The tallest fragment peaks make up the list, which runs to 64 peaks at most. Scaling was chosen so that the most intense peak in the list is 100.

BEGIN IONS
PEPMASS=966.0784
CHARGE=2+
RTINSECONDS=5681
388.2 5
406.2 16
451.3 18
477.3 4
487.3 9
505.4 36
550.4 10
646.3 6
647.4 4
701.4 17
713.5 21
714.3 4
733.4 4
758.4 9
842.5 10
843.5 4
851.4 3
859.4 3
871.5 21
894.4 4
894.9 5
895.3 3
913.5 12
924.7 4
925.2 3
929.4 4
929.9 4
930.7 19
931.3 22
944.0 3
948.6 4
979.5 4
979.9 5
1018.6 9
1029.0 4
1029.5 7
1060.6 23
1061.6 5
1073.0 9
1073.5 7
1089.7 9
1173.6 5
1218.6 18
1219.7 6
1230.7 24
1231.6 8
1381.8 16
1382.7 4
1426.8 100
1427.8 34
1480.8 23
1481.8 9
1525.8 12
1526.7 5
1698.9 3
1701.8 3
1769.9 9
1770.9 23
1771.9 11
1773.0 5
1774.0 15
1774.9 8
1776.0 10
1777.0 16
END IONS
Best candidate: [TMTpro]-TVPVGIFAEYVK[TMTpro] 0.99
Modified residues: a TMTpro tag on the N-terminus and a TMTpro tag on K12 | Molecular formula: C80[13C]14H149N15[15N]4O23 | Calculated mass: 1930.1425 Da | Mass error: -0.1 ppm | Matched intensity: 67% | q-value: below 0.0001 | Observed mass: 1930.142 Da | Stretches of unproven order: P3-V4
Marked peaks: 406.2 = b1; 451.3 = y1; 477.3 = a2; 487.3 = b2-18; 505.4 = b2; 550.4 = y2; 701.4 = b4; 713.5 = y3; 714.3 = y3 iso1; 758.4 = b5; 842.5 = y4; 871.5 = b6; 913.5 = y5; 1018.6 = b7; 1060.6 = y6; 1061.6 = y6 iso1; 1089.7 = b8; 1173.6 = y7; 1218.6 = b9; 1219.7 = b9 iso1; 1230.7 = y8; 1231.6 = y8 iso1; 1381.8 = b10; 1382.7 = b10 iso1; 1426.8 = y10; 1427.8 = y10 iso1; 1480.8 = b11; 1481.8 = b11 iso1; 1525.8 = y11; 1526.7 = y11 iso1

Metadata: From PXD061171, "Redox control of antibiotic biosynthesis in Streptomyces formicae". The origin of the sample is Streptomyces formicae. Peptides were produced with trypsin as the protease. Acquisition details: instrument Orbitrap Eclipse, fragmentation CID. Fragment m/z values are accurate only to about 0.5.